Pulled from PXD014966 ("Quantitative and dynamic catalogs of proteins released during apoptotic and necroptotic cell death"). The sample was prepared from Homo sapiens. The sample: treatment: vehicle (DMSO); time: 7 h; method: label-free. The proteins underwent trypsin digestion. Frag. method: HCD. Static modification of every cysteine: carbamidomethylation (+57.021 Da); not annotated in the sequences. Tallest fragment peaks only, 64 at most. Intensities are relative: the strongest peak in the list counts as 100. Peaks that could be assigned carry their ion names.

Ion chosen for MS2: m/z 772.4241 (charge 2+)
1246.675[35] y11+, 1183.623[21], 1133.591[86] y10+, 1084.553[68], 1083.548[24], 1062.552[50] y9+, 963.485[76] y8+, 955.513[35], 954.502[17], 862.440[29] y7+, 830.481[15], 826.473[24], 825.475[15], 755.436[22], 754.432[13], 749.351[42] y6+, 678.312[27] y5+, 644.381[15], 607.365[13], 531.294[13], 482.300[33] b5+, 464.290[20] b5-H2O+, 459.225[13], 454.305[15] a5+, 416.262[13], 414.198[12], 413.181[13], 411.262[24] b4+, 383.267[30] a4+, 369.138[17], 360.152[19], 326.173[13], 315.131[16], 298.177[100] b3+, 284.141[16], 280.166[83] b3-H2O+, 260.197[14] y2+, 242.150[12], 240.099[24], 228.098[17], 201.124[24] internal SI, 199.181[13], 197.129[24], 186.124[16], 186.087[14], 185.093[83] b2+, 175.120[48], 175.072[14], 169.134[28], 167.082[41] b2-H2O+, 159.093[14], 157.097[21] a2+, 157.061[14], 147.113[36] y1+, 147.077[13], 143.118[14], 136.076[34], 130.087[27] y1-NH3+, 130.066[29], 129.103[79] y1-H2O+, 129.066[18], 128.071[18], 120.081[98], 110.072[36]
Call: PSIIAVTLACEELK
Confidence in the match: very high, 99%
Theoretical neutral mass: 1542.8327 Da
Intensity explained: 51%
Backbone bonds with an ion: 10 of 13
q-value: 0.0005
From protein: Protein diaphanous homolog 2 (DIAPH2, O60879)
Residues: 812-825
Species: Homo sapiens
Measured neutral mass: 1542.834 Da